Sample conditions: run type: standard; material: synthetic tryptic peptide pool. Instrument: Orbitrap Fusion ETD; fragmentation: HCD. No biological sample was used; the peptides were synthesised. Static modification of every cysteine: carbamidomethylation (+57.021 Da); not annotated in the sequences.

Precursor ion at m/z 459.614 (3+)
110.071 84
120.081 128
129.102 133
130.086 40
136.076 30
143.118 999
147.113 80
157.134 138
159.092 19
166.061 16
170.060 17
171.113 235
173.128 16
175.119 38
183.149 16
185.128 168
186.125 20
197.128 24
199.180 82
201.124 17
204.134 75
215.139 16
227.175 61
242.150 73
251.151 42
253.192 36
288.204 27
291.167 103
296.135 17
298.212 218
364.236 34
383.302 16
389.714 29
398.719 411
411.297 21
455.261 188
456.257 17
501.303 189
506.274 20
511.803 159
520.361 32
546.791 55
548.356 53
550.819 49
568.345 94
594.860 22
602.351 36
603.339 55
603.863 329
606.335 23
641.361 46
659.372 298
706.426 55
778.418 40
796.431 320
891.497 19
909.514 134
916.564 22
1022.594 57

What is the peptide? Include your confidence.
1. GIAIIIHGTPLSGK (99%)

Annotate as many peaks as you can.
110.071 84 Imm-H
120.081 128 unknown
129.102 133 y1-H2O
130.086 40 y1-NH3
136.076 30 unknown
143.118 999 a2
147.113 80 y1
157.134 138 internal IA-CO
159.092 19 unknown
166.061 16 unknown
170.060 17 unknown
171.113 235 b2
173.128 16 internal LS-CO
175.119 38 unknown
183.149 16 unknown
185.128 168 internal IA
186.125 20 y2-H2O
197.128 24 unknown
199.180 82 internal II-CO
201.124 17 internal LS
204.134 75 y2
215.139 16 unknown
227.175 61 internal II
242.150 73 b3
251.151 42 internal IH
253.192 36 unknown
288.204 27 unknown
291.167 103 y3
296.135 17 internal HGT
298.212 218 internal IAI
364.236 34 internal IIH
383.302 16 unknown
389.714 29 y8-H2O^2
398.719 411 y8^2
411.297 21 internal IAII
455.261 188 y9^2
456.257 17 unknown
501.303 189 y5
506.274 20 unknown
511.803 159 y10^2
520.361 32 unknown
546.791 55 unknown
548.356 53 unknown
550.819 49 unknown
568.345 94 y11^2
594.860 22 y12-H2O^2
602.351 36 y6
603.339 55 unknown
603.863 329 y12^2
606.335 23 unknown
641.361 46 y7-H2O
659.372 298 y7
706.426 55 unknown
778.418 40 y8-H2O
796.431 320 y8
891.497 19 y9-H2O
909.514 134 y9
916.564 22 unknown
1022.594 57 y10